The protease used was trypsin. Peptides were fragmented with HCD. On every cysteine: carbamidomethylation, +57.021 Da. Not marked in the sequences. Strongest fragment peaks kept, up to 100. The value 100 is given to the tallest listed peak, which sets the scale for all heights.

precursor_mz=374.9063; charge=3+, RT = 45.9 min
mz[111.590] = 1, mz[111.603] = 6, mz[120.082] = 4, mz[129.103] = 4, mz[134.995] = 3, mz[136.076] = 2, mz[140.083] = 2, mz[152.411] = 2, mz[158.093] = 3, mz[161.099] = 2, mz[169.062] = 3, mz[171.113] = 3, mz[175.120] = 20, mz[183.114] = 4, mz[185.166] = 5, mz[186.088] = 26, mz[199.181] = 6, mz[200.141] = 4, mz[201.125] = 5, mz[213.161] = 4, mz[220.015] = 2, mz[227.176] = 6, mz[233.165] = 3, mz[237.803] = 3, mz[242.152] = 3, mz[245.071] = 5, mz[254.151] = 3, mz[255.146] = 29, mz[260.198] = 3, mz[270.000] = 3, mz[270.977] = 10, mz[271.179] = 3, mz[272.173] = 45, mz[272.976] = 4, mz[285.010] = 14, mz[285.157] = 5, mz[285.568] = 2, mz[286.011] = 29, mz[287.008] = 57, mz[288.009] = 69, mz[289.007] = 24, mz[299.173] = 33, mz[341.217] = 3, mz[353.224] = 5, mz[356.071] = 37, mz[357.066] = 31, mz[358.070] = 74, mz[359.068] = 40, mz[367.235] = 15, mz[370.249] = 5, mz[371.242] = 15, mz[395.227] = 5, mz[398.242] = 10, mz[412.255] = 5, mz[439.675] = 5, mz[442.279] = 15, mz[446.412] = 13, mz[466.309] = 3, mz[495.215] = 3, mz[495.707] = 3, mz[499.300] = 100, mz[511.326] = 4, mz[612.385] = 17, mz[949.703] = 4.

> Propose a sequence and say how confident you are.
  ANLIVLGAVPR (prob. 99%)

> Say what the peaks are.
499.300  y5
272.173  y2
299.173  b3
255.146  y2-NH3
186.088  b2
175.120  y1
612.385  y6
442.279  y4
371.242  y3
412.255  b4
395.227  b4-NH3
511.326  b5
158.093  a2
169.062  b2-NH3
242.152  int. LGA
271.179  a3

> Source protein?
Armadillo repeat-containing protein 8 (ARMC8, Q8IUR7), residues 55 to 65.